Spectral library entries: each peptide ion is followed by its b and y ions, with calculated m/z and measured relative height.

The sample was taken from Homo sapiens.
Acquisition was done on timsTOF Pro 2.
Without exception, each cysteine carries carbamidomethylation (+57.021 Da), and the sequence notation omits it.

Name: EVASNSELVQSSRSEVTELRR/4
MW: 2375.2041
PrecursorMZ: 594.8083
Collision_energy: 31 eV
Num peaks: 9
387.24 75 y6(2+)
660.35 7 y11(2+)
694.34 45 b13(2+)
724.38 63 y12(2+)
773.92 100 y13(2+)
830.46 58 y14(2+)
894.98 60 y15(2+)
938.50 44 y16(2+)
995.52 66 y17(2+)

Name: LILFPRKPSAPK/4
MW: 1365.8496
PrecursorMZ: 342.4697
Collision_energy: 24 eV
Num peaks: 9
244.17 56 y2
440.77 49 y8(2+)
499.29 50 y5
514.31 65 y9(2+)
570.85 60 y10(2+)
584.38 36 b5
627.39 100 y11(2+)
783.48 21 y7
880.54 54 y8

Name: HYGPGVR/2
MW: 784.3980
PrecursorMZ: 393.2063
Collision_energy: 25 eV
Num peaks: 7
274.19 7 y2
301.13 26 b2
358.15 21 b3
428.26 20 y4
485.28 24 y5
611.29 18 b6
648.35 100 y6

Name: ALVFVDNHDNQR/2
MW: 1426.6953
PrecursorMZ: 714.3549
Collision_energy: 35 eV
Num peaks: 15
284.20 47 b3
417.22 7 y3
431.27 36 b4
530.33 63 b5
532.25 38 y4
645.36 47 b6
669.31 46 y5
759.40 7 b7
783.35 62 y6
896.46 23 b8
898.38 100 y7
997.44 66 y8
1011.49 41 b9
1144.51 37 y9
1243.58 43 y10

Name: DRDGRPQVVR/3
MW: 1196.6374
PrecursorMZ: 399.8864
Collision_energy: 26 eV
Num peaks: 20
272.14 20 b2
274.19 17 y2
299.69 15 y5(2+)
300.65 46 b5(2+)
349.17 37 b6(2+)
373.26 23 y3
377.74 24 y6(2+)
387.16 75 b3
406.25 100 y7(2+)
413.20 45 b7(2+)
444.18 23 b4
462.74 27 b8(2+)
463.76 54 y8(2+)
501.31 48 y4
512.27 21 b9(2+)
598.37 97 y5
600.28 17 b5
697.34 17 b6
811.49 18 y7
924.46 10 b8

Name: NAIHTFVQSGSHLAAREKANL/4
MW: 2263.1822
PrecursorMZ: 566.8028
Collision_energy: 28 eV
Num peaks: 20
342.68 85 b6(2+)
401.23 94 y7(2+)
436.23 76 b4
445.28 53 y4
537.28 45 b5
561.82 100 y10(2+)
605.34 38 y11(2+)
633.85 47 y12(2+)
677.37 73 y13(2+)
684.35 40 b6
732.37 49 b14(2+)
741.39 88 y14(2+)
783.41 33 b7
801.46 53 y7
864.46 48 y16(2+)
872.49 56 y8
914.99 60 y17(2+)
974.51 64 b18(2+)
983.52 48 y18(2+)
985.58 53 y9

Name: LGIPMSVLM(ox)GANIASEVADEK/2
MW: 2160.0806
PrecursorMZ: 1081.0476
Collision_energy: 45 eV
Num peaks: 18
276.16 65 y2
462.22 42 y4
512.29 76 b5
561.29 48 y5
599.32 84 b6
698.39 85 b7
777.36 89 y7
811.47 35 b8
848.40 23 y8
958.51 100 b9
961.48 21 y9
1015.53 16 b10
1075.53 39 y10
1146.56 82 y11
1203.59 65 y12
1313.70 37 b13
1350.62 37 y13
1649.81 66 y16

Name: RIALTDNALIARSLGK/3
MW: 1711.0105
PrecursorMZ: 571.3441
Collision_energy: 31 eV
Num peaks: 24
317.22 54 y3
341.23 46 b3
372.74 40 y7(2+)
392.72 65 b7(2+)
428.24 66 b8(2+)
429.28 67 y8(2+)
454.31 31 b4
464.80 65 y9(2+)
521.82 48 y10(2+)
555.36 44 b5
560.35 43 y5
579.34 100 y11(2+)
631.39 71 y6
670.39 32 b6
698.41 45 b13(2+)
744.47 63 y7
754.95 70 b14(2+)
783.46 42 b15(2+)
784.43 80 b7
855.47 56 b8
857.56 63 y8
928.59 39 y9
968.55 36 b9
1258.71 10 y12

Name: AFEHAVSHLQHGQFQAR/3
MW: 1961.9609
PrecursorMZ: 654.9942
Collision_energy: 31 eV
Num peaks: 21
422.21 22 y7(2+)
485.21 21 b4
496.75 28 b9(2+)
521.28 19 y4
542.79 19 y9(2+)
556.25 16 b5
649.34 19 y5
654.83 18 y11(2+)
655.32 100 b6
704.37 26 y12(2+)
706.36 24 y6
721.85 27 b13(2+)
739.88 23 y13(2+)
742.35 25 b7
795.38 17 b14(2+)
808.41 19 y14(2+)
843.42 13 y7
872.93 41 y15(2+)
879.41 15 b8
971.48 9 y8
992.49 17 b9